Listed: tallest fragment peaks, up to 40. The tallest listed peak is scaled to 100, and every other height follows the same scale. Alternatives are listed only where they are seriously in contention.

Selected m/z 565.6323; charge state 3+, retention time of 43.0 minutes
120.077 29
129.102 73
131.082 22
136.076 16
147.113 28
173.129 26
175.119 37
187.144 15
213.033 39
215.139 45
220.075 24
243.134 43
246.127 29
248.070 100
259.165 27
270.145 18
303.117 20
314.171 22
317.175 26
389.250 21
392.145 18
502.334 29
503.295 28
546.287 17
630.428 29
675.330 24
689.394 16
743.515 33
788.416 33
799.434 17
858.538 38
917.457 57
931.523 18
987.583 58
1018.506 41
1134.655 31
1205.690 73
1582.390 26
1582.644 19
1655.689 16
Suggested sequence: SC[Carbamidomethyl]IEAFEDLKLNKK, 99%
Modifications: carbamidomethylation on C2; Precursor mass error: +2.5 ppm; Explained intensity: 45%; Bond coverage: 10 of 13; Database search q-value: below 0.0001; Protein: Cofilin, actophorin, putative (G4LX89); Neutral mass: 1693.875 Da
Peak labels: 129.102 -> y_1-18, 147.113 -> y_1, 220.075 -> a_2, 248.070 -> b_2, 314.171 -> internal-IEA, 389.250 -> y_3, 392.145 -> internal-FED, 502.334 -> y_4, 630.428 -> y_5, 743.515 -> y_6, 858.538 -> y_7, 987.583 -> y_8, 1134.655 -> y_9, 1205.690 -> y_10
Probably mixed in: ITELEEELR [z=2] - 175.119 -> y_1, 215.139 -> b_2, 546.287 -> y_4, 675.330 -> y_5, 788.416 -> y_6, 917.457 -> y_7, 1018.506 -> y_8

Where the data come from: Species sampled: Schistosoma mansoni. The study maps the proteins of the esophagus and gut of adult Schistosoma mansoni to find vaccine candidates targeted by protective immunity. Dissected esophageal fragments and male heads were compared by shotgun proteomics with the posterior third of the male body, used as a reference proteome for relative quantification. The sample: material: esophageal fragment; time: adult, 45 days after mouse infection. Digestion enzyme: trypsin.